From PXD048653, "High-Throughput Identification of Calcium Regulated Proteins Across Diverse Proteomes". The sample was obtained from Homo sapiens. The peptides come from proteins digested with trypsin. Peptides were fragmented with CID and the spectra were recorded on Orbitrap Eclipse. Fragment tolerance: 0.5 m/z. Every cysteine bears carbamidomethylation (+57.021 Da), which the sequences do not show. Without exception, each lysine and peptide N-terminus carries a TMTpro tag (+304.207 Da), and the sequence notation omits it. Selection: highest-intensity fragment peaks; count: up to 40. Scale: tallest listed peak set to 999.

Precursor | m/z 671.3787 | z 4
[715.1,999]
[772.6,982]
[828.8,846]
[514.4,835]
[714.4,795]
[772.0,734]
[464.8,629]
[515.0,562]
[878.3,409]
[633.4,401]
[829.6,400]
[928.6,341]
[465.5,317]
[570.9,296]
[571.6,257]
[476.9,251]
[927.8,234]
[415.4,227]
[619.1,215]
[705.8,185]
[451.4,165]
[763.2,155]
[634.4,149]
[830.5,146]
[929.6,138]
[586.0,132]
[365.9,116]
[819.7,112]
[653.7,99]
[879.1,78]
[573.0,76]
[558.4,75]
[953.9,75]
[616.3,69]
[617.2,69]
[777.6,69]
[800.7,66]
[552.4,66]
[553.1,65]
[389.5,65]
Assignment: QAEPVVVLDPVSTHEPQTK
ID confidence: confident, 99%
Lower-ranked matches: none found
Modified residues: only the fixed ones
Calculated monoisotopic mass: 2681.4885 Da
Intensity explained: 53%
Bonds covered: 11 of 18
Protein: Shootin-1 (SHTN1, A0MZ66)
Residues: 575-593
Taxon: Homo sapiens
Stretches of unproven order: Q1-E3, P10-S12, T13-E15, P16-Q17
Annotated peaks:
365.9: b4++
389.5: y4++
415.4: b5++
451.4: y1
476.9: y10+++
515.0: y11+++
552.4: y2
570.9: b8++
573.0: y7++
586.0: y13+++
619.1: y14+++
633.4: b3
634.4: b3 iso1
714.4: y10++
772.0: y11++
777.6: y4
828.8: y12++
878.3: y13++
927.8: y14++
928.6: b6
929.6: b6 iso1
953.9: b15++